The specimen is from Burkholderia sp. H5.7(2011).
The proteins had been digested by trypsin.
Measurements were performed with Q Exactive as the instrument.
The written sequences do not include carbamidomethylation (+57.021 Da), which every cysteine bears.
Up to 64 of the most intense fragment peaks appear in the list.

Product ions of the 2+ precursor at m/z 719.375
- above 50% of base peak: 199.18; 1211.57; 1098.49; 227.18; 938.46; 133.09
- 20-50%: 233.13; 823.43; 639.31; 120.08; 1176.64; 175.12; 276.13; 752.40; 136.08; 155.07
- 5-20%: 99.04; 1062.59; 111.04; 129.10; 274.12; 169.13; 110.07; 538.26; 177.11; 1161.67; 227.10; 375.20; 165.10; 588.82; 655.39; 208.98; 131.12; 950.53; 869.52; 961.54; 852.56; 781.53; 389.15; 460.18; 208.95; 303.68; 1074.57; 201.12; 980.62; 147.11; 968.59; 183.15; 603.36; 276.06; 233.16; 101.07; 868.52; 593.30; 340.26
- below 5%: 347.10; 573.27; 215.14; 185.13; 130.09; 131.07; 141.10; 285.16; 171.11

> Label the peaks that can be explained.
175.12,y1 +R
375.20,y3 +AE
538.26,y4 +Y
639.31,y5 +T
752.40,y6 +L
823.43,y7 +A
938.46,y8 +D
1098.49,y9 +C
1211.57,y10 +L
227.18,b2 +LI
340.26,b3 +L
199.18,a2
185.13,internal AL
215.14,internal LT
274.12,internal LC
276.06,internal CD
347.10,internal CDA
389.15,internal LCD
136.08,imm Y

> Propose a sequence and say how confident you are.
LILCDALTYAER 99%

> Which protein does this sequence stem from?
Probable cytosol aminopeptidase (pepA, A0ABN5CRH2, Burkholderia cepacia), residues 361 to 372; the same sequence is also encoded elsewhere (other genes: 1).

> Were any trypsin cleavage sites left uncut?
Count: 0.

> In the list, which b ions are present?
b2 and b3.